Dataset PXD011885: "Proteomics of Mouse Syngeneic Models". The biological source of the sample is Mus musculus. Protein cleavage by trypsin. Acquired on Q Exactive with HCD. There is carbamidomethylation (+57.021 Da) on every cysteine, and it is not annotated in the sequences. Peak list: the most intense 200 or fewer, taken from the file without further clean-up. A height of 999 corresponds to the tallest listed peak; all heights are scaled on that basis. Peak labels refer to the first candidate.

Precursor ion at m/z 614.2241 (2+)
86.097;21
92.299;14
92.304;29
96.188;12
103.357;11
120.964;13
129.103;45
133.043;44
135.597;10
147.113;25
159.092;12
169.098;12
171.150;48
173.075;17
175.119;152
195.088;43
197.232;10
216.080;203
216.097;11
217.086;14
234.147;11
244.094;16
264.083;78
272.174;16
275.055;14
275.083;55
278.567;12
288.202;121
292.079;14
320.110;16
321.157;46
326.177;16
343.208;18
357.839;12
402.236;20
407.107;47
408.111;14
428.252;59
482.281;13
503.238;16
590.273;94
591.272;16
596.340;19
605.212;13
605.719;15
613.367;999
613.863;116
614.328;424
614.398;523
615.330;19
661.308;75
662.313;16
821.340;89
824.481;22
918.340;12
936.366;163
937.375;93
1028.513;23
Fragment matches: a1 133.043; PA internal 169.098; y1 175.119; a2 264.083; b2 292.079; y3 343.208; b3 407.107; b3 M+1 408.111; y4 503.238; y5 590.273; y5 M+1 591.272; parent-H2O++ 605.212; parent-H2O++ M+1 605.719; y6 661.308; y6 M+1 662.313; y7 821.340; y8 936.366; y8 M+1 937.375
ID: CMDCASCPAR
Estimated probability: 0.99
PTMs: only the fixed ones
Formula: C44H74N16O17S4
Explained intensity: 24%
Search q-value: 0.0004
Protein match: Tumor necrosis factor receptor superfamily member 12A (Tnfrsf12a, Q9CR75)
Protein's organism: Mus musculus
Observed mass: 1226.434 Da
Stretches of unproven order: C1-M2, P8-A9